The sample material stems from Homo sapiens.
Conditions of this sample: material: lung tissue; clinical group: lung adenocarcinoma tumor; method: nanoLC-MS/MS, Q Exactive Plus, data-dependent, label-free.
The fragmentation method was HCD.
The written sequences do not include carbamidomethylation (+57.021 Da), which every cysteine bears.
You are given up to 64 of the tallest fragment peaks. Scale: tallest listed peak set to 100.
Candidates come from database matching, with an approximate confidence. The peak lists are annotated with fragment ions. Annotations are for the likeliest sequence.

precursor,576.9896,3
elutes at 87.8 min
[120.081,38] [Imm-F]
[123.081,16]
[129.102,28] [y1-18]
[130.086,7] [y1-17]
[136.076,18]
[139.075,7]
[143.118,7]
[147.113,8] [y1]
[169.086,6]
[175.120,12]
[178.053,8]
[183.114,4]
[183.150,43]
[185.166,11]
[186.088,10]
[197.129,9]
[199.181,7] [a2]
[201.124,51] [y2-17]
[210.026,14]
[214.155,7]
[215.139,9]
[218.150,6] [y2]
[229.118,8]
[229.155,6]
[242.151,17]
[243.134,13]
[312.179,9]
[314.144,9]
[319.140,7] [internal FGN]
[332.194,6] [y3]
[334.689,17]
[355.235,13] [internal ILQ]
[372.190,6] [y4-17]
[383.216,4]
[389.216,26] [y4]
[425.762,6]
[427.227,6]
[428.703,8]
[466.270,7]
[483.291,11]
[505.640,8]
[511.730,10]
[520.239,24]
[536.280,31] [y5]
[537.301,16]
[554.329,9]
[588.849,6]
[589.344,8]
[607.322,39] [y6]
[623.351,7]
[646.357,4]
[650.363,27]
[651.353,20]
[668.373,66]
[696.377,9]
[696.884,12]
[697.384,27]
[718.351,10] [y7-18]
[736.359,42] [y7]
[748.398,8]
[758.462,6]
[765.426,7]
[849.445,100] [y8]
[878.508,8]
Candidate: IILQSN[Deamidated]PLLEAFGNAK, about even, 55%; else IILQ[Deamidated]SNPLLEAFGNAK, about even, 40%
Measured neutral mass: 1727.947 Da